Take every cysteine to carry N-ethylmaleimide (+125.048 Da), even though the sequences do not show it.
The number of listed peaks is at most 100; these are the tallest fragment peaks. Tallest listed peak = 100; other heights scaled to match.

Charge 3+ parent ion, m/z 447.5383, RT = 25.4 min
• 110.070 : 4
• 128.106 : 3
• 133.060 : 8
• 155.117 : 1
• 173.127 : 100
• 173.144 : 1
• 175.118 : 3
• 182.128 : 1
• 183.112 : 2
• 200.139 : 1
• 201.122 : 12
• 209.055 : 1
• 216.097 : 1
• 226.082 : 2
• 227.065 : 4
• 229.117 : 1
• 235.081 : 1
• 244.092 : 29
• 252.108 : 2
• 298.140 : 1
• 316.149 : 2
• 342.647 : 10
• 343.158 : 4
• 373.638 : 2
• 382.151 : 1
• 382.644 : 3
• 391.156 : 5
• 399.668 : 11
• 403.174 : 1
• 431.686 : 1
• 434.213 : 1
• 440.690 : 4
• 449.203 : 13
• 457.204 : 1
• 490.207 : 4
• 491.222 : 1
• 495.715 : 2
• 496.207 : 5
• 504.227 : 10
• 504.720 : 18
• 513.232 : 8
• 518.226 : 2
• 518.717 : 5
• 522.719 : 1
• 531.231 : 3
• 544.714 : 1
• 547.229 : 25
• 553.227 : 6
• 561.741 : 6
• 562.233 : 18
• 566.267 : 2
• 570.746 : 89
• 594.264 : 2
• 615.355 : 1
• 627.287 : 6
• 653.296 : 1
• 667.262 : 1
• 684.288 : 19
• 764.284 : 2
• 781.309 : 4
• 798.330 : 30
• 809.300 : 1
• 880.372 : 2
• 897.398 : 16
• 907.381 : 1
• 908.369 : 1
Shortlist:
1. SLDQVNHGSCR (99%)
Molecular formula: C53H85N19O20S
Calculated mass: 1339.5939 Da
Error: -0.6 ppm
Explained intensity: 86%
Cleavages seen: 10 of 10
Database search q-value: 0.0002
Fragment matches:
mz,ion
110.070,imm H
173.127,a2
175.118,y1
183.112,b2-H2O
201.122,b2
216.097,int. DQ-CO
229.117,int. LD
244.092,int. DQ
252.108,int. NH
298.140,b3-H2O
316.149,b3
342.647,y5^2
343.158,int. DQV
391.156,y6-NH3^2
399.668,y6^2
403.174,y2
440.690,y7-NH3^2
449.203,y7^2
457.204,int. DQVN
490.207,y3
504.227,y8-H2O^2
504.720,y8-NH3^2
513.232,y8^2
547.229,y4
561.741,y9-H2O^2
562.233,y9-NH3^2
570.746,y9^2
627.287,y10^2
667.262,y5-NH3
684.288,y5
781.309,y6-NH3
798.330,y6
880.372,y7-NH3
897.398,y7

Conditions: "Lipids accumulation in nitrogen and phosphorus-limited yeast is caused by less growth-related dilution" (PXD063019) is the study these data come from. Species in the dataset: Yarrowia lipolytica and Rhodotorula toruloides. Sample conditions: strain: IFO0880; material: cells; method: label-free data-dependent acquisition, Orbitrap Fusion Lumos. The protease used was trypsin. Method used for fragmentation: HCD.